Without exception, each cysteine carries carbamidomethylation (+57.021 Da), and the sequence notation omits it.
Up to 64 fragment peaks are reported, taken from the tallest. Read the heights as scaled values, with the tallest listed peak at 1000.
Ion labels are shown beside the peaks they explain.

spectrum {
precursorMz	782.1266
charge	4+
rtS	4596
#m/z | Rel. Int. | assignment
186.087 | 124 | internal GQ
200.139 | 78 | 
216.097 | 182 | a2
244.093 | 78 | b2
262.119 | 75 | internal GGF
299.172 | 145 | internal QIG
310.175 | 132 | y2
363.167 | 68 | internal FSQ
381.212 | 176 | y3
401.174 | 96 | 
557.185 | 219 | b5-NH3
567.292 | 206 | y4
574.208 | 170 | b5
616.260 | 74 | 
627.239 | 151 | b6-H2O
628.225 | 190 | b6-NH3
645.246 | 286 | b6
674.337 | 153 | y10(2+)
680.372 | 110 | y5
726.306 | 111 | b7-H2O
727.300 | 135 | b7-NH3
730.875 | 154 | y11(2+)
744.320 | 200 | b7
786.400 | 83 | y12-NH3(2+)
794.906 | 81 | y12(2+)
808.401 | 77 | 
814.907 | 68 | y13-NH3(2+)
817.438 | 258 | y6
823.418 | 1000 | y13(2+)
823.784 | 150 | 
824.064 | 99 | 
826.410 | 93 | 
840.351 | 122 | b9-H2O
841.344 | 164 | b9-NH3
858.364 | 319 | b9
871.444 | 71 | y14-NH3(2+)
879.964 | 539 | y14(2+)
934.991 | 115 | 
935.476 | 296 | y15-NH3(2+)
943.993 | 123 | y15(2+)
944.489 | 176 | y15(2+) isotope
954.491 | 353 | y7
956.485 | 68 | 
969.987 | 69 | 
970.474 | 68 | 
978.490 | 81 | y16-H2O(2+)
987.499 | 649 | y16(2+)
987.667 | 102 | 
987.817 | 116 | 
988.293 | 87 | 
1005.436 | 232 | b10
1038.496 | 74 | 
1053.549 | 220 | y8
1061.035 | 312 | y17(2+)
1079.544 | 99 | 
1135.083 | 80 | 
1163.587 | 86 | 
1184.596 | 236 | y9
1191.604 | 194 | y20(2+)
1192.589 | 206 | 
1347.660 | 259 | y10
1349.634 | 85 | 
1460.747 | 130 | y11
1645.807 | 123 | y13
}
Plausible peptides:
* QDSNEAVGGFFSQIGQLYMVHHLWAYK - 0.99
Formula: C144H205N37O40S
Theoretical neutral mass: 3124.4865 Da
Precursor mass error: -3.0 ppm
Explained intensity: 83%
From protein: Glioblastoma amplified sequence (Nipsnap2, Q7TMG8)
Organism: Mus musculus
Precursor neutral mass: 3124.477 Da
Order not fixed by the main ion series: Q1-D2, S3-E5, Y26-K27

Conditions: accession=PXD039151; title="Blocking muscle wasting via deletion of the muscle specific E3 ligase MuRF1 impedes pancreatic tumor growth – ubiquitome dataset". Source species: Mus musculus. The sample: material: tibialis anterior muscle (pooled); extract: diGly (K-ε-GG) ubiquitin remnant peptide enrichment. Protein digestion was performed with trypsin. Which instrument and fragmentation? Orbitrap Fusion Lumos and HCD.